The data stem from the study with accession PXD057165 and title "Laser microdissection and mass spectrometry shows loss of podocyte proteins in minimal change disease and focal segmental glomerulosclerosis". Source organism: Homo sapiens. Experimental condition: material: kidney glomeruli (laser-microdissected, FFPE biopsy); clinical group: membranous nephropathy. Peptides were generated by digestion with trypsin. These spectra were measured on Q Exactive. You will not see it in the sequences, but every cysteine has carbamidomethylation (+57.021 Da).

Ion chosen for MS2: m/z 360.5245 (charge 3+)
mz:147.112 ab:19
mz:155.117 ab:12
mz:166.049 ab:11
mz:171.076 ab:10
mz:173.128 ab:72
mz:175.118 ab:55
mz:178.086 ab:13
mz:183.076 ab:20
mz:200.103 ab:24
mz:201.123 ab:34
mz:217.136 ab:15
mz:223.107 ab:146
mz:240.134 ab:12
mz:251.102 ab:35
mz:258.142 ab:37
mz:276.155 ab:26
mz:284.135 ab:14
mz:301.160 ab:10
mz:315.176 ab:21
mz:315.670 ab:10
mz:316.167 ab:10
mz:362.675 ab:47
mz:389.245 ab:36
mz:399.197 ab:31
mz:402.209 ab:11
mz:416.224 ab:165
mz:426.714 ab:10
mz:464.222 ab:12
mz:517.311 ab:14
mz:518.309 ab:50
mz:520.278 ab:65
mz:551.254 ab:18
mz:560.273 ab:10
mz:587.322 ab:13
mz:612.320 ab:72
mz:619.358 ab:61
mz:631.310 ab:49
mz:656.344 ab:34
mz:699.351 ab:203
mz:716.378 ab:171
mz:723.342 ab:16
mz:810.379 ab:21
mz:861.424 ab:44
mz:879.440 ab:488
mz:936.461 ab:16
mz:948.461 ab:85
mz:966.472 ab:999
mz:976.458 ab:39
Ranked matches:
- LSYSGRPGSR - 0.99
Chemical formula: C45H74N16O15
Intensity explained: 79%
Bonds covered: 6 of 9
Protein match: PDZ and LIM domain protein 2 (PDLIM2, Q96JY6)
Protein positions: 170-179
Species: Homo sapiens
Measured neutral mass: 1078.552 Da
Peak identities:
* 175.118 = y1
* 416.224 = y4
* 315.176 = y6^2+
* 716.378 = y7
* 879.440 = y8
* 966.472 = y9
* 201.123 = b2
* 301.160 = y3-H2O
* 399.197 = y4-NH3
* 200.103 = y4-NH3^2+
* 612.320 = y6-NH3
* 699.351 = y7-NH3
* 861.424 = y8-H2O
* 948.461 = y9-H2O
* 173.128 = a2
* 223.107 = SY-CO internal
* 251.102 = SY internal
* 464.222 = YSGR internal